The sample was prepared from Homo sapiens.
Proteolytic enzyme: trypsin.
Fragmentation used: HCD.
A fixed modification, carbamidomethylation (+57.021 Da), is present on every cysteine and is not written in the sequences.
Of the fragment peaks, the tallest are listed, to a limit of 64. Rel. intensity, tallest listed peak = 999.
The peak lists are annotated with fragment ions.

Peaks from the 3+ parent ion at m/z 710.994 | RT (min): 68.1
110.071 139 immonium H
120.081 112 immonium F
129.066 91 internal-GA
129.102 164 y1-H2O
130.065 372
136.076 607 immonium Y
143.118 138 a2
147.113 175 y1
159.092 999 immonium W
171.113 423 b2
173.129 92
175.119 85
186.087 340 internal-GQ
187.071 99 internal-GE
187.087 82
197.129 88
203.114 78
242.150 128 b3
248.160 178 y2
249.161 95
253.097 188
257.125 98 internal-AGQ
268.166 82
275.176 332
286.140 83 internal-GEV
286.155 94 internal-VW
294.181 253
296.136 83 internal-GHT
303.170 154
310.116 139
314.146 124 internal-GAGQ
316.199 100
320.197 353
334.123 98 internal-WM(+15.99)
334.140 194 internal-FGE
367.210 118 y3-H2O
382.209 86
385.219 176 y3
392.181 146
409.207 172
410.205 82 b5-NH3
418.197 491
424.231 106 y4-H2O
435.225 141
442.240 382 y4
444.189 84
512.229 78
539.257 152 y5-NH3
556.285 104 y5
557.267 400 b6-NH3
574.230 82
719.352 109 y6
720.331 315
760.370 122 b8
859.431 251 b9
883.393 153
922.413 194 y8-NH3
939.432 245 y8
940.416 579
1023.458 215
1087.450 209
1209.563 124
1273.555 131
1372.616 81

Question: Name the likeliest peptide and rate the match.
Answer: LGAGQFGEVWM(+15.99)GYYNGHTK
Posterior probability: 99%

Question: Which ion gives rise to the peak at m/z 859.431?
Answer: The ion at m/z 859.431 is b9, corresponding to the first 9 residues (LGAGQFGEV), charge 1+.